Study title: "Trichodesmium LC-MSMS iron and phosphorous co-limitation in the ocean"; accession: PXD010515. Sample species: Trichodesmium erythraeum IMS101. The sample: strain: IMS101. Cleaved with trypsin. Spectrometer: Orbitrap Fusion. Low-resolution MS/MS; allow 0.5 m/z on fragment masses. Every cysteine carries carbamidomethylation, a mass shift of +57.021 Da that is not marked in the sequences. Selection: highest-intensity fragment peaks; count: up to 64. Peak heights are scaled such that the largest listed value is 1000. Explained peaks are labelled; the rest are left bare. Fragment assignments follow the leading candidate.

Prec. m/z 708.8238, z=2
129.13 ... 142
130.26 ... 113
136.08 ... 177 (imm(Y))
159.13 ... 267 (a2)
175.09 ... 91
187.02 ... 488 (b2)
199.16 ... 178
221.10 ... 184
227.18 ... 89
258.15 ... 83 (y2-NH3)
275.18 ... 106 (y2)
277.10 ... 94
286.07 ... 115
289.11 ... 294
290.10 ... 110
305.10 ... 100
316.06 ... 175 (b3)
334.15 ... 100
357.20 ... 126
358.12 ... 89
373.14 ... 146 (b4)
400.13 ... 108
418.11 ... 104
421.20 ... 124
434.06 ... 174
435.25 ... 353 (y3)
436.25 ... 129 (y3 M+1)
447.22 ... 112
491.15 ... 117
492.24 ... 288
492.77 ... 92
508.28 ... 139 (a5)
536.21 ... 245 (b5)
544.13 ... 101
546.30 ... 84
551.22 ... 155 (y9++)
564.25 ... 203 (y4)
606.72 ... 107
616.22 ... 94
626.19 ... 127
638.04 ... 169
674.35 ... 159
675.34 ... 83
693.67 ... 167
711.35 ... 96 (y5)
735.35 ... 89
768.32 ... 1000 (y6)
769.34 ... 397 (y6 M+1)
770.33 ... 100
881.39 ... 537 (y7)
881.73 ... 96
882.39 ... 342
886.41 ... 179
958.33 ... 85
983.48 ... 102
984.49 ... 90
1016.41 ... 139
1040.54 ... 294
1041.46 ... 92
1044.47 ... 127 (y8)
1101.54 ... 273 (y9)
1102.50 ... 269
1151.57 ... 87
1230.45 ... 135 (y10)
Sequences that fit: {"DAEGYLGFECKK": 0.99}
Modified residues: only the fixed ones | Chemical formula: C62H93N15O21S | Monoisotopic mass: 1415.6391 Da | Species: Trichodesmium erythraeum | Order not fixed by the main ion series: D1-A2